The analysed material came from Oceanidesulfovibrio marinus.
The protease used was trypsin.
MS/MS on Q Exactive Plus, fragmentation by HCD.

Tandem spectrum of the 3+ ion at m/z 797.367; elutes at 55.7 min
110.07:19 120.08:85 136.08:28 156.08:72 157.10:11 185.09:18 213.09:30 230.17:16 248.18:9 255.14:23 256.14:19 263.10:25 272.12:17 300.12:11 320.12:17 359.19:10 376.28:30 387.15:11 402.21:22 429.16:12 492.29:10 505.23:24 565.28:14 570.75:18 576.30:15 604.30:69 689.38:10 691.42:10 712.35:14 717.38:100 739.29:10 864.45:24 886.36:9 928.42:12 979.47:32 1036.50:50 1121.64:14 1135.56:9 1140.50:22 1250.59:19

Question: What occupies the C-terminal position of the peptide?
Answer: Histidine (H)

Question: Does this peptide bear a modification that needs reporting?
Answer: Reportable modification: yes; a TMT 6/10/11-plex tag on the N-terminus and carbamidomethylation on C2.

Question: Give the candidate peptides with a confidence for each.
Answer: [TMT6plex]-DC[Carbamidomethyl]VLFDGVDPDSEFYFVH
Posterior probability: 0.99
Other candidates: none

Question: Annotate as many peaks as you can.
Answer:
110.07	imm. H
120.08	imm. F
136.08	imm. Y
156.08	y1+
157.10	int(GV)
185.09	int(DP-CO)
213.09	int(DP)
230.17	whole tag
255.14	y2+
263.10	int(FD)
272.12	int(DGV)
300.12	int(PDS)
320.12	int(FDG)
387.15	int(DGVD)
402.21	y3+
429.16	int(PDSE)
505.23	b2+
565.28	y4+
570.75	y9++
576.30	a3+
604.30	b3+
689.38	a4+
712.35	y5+
717.38	b4+
739.29	int(PDSEFY)
864.45	b5+
928.42	y7+
979.47	b6+
1036.50	b7+
1135.56	b8+
1140.50	y9+
1250.59	b9+

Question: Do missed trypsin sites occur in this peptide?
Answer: None.

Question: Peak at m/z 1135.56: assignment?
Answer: The ion b8+ accounts for m/z 1135.56: the first 8 residues (DCVLFDGV), charge 1+.

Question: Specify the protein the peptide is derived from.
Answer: Imidazole glycerol phosphate synthase subunit HisH (hisH, A0A6P1ZDC4), residues 134 to 151.